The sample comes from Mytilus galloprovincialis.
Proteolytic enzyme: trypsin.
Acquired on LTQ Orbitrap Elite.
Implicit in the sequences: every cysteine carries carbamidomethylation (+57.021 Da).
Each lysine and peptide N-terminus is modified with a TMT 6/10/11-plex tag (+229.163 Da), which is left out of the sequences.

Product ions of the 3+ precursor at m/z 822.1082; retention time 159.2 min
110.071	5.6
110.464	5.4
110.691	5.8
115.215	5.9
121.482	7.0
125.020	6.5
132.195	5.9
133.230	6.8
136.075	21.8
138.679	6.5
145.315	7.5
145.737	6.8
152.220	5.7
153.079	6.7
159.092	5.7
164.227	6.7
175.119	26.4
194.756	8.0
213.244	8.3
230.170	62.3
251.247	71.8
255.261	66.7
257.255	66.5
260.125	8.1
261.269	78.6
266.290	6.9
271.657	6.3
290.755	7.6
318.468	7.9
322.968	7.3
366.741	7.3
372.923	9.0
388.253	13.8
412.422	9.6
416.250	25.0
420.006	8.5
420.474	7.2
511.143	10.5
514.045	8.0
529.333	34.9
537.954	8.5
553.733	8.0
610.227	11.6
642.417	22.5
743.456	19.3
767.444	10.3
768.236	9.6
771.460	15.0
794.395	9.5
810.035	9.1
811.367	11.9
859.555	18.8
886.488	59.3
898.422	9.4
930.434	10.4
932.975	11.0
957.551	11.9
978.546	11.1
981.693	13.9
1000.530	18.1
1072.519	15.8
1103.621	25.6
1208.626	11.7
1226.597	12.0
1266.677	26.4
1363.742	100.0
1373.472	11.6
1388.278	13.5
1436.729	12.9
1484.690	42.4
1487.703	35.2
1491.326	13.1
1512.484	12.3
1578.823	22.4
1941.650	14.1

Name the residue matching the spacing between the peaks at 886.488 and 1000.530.
They sit 114.042 apart, and that matches asparagine (N) (residue mass 114.043).

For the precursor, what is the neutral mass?
The m/z less the proton mass (1.00728), all multiplied by 3, is 2463.303 Da.

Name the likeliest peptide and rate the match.
WLLEDNTPYEDVVKER [99%]

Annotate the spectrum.
mz,ion
136.075,Imm-Y
159.092,Imm-W
175.119,y(1)+
230.170,whole tag
388.253,a(1)+
416.250,b(1)+
529.333,b(2)+
642.417,b(3)+
743.456,y(4)-NH3+
771.460,b(4)+
859.555,y(5)+
886.488,b(5)+
957.551,y(6)-NH3+
1000.530,b(6)+
1103.621,y(7)+
1363.742,y(9)+
1578.823,y(11)+

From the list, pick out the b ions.
b1, b2, b3, b4, b5 and b6.

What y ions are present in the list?
y1, y5, y7, y9 and y11.

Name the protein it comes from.
Spectrin beta (MGAL_10B013997, A0A8B6ERW8), residues 30 to 45.